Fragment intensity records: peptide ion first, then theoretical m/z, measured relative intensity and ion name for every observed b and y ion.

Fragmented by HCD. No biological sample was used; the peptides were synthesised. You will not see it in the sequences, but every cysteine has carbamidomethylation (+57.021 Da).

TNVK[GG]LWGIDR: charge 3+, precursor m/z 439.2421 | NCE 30
175.119[170] [y1]
216.098[310] [b2]
279.156[20] [b4++]
290.146[110] [y2]
323.669[20] [y5++]
403.230[100] [y3]
460.251[999] [y4]
501.280[40] [y7++]
550.814[40] [y8++]
557.304[60] [b4]
646.331[480] [y5]
670.388[60] [b5]
759.415[190] [y6]
1001.553[20] [y7]

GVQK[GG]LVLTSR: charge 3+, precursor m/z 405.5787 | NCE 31
157.097[130] [b2]
175.119[220] [y1]
238.645[20] [y4++]
262.151[100] [y2]
264.150[10] [b4++]
285.156[70] [b3]
363.199[519] [y3]
465.790[20] [y7++]
476.283[999] [y4]
477.293[220] [b8++]
520.809[120] [b9++]
527.294[110] [b4]
575.351[370] [y5]
640.378[170] [b5]
688.435[130] [y6]
739.446[50] [b6]

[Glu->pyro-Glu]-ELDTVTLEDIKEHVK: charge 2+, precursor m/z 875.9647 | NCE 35
147.113[100] [y1]
225.123[230] [b2]
246.181[130] [y2]
340.150[280] [b3]
383.240[290] [y3]
441.198[999] [b4]
499.269[40] [y8++]
512.283[310] [y4]
540.266[140] [b5]
555.811[50] [y9++]
606.335[160] [y10++]
640.378[210] [y5]
641.314[230] [b6]
655.869[60] [y11++]
706.393[40] [y12++]
753.462[200] [y6]
763.907[20] [y13++]
802.912[20] [b14++]
820.449[20] [y14++]
868.489[260] [y7]
997.531[390] [y8]
1110.615[290] [y9]
1211.663[699] [y10]
1310.731[90] [y11]
1368.689[50] [b12]
1411.779[20] [y12]
1505.748[20] [b13]

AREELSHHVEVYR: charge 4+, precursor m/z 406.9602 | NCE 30
175.119[260] [y1]
219.129[10] [y3++]
228.146[160] [b2]
243.619[50] [b4++]
313.831[20] [y7+++]
320.826[20] [b8+++]
333.184[10] [y5++]
338.182[440] [y2]
342.842[40] [y8+++]
343.677[20] [b6++]
357.188[250] [b3]
380.537[20] [y9+++]
396.863[30] [b10+++]
401.714[460] [y6++]
412.206[20] [b7++]
437.251[549] [y3]
470.243[280] [y7++]
480.736[360] [b8++]
486.231[999] [b4]
513.759[380] [y8++]
518.599[40] [y12+++]
530.270[80] [b9++]
566.293[500] [y4]
570.301[70] [y9++]
594.791[90] [b10++]
599.315[140] [b5]
644.326[10] [b11++]
665.362[440] [y5]
686.347[60] [b6]
802.421[519] [y6]
823.406[390] [b7]

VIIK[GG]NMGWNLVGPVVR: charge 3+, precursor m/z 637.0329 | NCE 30
175.119[70] [y1]
213.160[310] [b2]
235.658[50] [y4++]
264.169[10] [y5++]
274.187[20] [y2]
326.244[30] [b3]
373.256[10] [y3]
470.309[180] [y4]
527.330[999] [y5]
528.787[10] [b8++]
568.382[20] [b4]
585.808[40] [b9++]
626.398[679] [y6]
642.350[40] [b10++]
682.425[10] [b5]
739.482[170] [y7]
792.427[80] [y13++]
813.465[20] [b6]
848.969[110] [y14++]
853.525[170] [y8]
870.487[20] [b7]
1039.605[30] [y9]
1056.566[30] [b8]
1096.626[70] [y10]
1170.609[60] [b9]
1227.667[40] [y11]
1283.693[20] [b10]
1341.710[50] [y12]

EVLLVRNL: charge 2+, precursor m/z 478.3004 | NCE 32
132.102[150] [y1]
229.118[330] [b2]
246.145[20] [y2]
307.703[20] [y5++]
342.202[60] [b3]
364.245[20] [y6++]
402.246[330] [y3]
501.314[969] [y4]
614.398[949] [y5]
727.482[999] [y6]
824.499[20] [b7]
826.551[30] [y7]

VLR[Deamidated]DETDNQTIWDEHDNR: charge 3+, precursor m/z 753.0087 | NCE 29
213.160[490] [b2]
289.162[360] [y2]
335.649[40] [y5++]
404.189[100] [y3]
486.202[230] [y7++]
541.248[190] [y4]
542.744[40] [y8++]
593.268[40] [y9++]
657.297[40] [y10++]
670.290[220] [y5]
714.319[310] [y11++]
771.832[280] [y12++]
785.317[440] [y6]
822.356[380] [y13++]
886.877[280] [y14++]
944.391[999] [y15++]
971.397[919] [y7]
1022.933[150] [y16++]
1084.481[250] [y8]
1185.528[270] [y9]

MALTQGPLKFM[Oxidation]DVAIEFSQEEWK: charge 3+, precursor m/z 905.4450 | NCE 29
147.113[140] [y1]
203.085[529] [b2]
316.169[440] [b3]
333.192[240] [y2]
417.217[180] [b4]
462.235[160] [y3]
545.275[150] [b5]
591.277[120] [y4]
602.297[70] [b6]
675.333[300] [b12++]
719.336[170] [y5]
724.867[130] [b13++]
760.386[160] [b14++]
806.368[440] [y6]
812.433[130] [b8]
881.449[150] [b16++]
951.951[100] [y15++]
953.436[829] [y7]
1057.019[140] [y17++]
1082.479[999] [y8]
1085.530[320] [y18++]
1087.597[100] [b10]
1149.559[130] [y19++]
1195.563[589] [y9]
1200.083[230] [y20++]
1234.632[100] [b11]
1256.625[130] [y21++]
1266.600[709] [y10]
1349.659[70] [b12]
1365.668[140] [y11]
1480.695[80] [y12]

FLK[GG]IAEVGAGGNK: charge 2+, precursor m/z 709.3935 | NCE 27
147.113[40] [y1]
261.156[120] [y2]
318.177[40] [y3]
375.199[100] [y4]
446.236[70] [y5]
503.298[559] [b3]
522.298[20] [b9++]
550.809[40] [b10++]
579.317[749] [y11++]
602.326[230] [y7]
616.382[220] [b4]
635.859[190] [y12++]
687.419[90] [b5]
731.368[310] [y8]
802.405[969] [y9]
816.461[50] [b6]
915.489[999] [y10]
972.551[50] [b8]
1100.610[20] [b10]
1157.627[310] [y11]
1271.674[20] [b12]

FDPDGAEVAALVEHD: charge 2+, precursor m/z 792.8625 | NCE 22
263.103[41] [b2]
400.146[14] [y3]
499.215[41] [y4]
603.241[41] [b6]
612.299[14] [y5]
661.815[999] [y13++]
683.336[41] [y6]
719.328[55] [y14++]
732.284[27] [b7]
754.373[82] [y7]
831.352[27] [b8]
853.441[41] [y8]
982.484[55] [y9]
1110.543[27] [y11]
1322.622[41] [y13]

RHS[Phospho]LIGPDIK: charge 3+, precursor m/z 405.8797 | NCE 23
147.113[180] [y1]
147.587[50] [b2++]
231.086[40] [b3++]
236.642[60] [y4++]
260.197[999] [y2]
265.153[90] [y5++]
287.629[80] [b4++]
294.167[200] [b2]
321.695[50] [y6++]
344.171[100] [b5++]
372.681[120] [b6++]
375.224[30] [y3]
421.208[20] [b7++]
461.166[40] [b3]
472.277[200] [y4]
478.721[649] [b8++]
529.298[999] [y5]
574.250[40] [b4]
642.382[280] [y6]
687.334[200] [b5]
744.355[80] [b6]
755.466[40] [y7]
956.435[20] [b8]

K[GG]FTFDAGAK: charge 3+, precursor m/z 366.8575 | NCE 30
147.113[629] [y1]
173.608[50] [y4++]
218.150[180] [y2]
275.171[500] [y3]
304.656[70] [y6++]
346.208[939] [y4]
390.214[290] [b2]
461.235[999] [y5]
491.261[320] [b3]
608.304[679] [y6]
709.352[200] [y7]

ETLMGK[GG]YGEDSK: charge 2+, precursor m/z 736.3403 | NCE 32
147.113[70] [y1]
231.098[240] [b2]
234.145[340] [y2]
344.182[210] [b3]
349.172[140] [y3]
470.722[40] [y7++]
475.222[20] [b4]
478.214[70] [y4]
499.233[60] [y8++]
532.244[10] [b5]
535.236[480] [y5]
564.753[170] [y9++]
621.295[90] [y10++]
671.819[20] [y11++]
698.299[689] [y6]
774.381[30] [b6]
937.445[10] [b7]
940.437[250] [y7]
997.458[999] [y8]
1128.499[529] [y9]
1238.536[10] [b10]
1241.583[140] [y10]

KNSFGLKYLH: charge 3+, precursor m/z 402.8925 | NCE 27
156.077[999] [y1]
243.145[20] [b2]
269.161[70] [y2]
280.663[40] [y4++]
337.205[20] [y5++]
365.716[30] [y6++]
432.224[160] [y3]
439.250[120] [y7++]
469.758[20] [b8++]
477.246[20] [b4]
482.766[160] [y8++]
526.300[80] [b9++]
534.267[50] [b5]
539.788[400] [y9++]
560.319[100] [y4]
647.351[50] [b6]
673.403[20] [y5]
730.425[80] [y6]
877.493[30] [y7]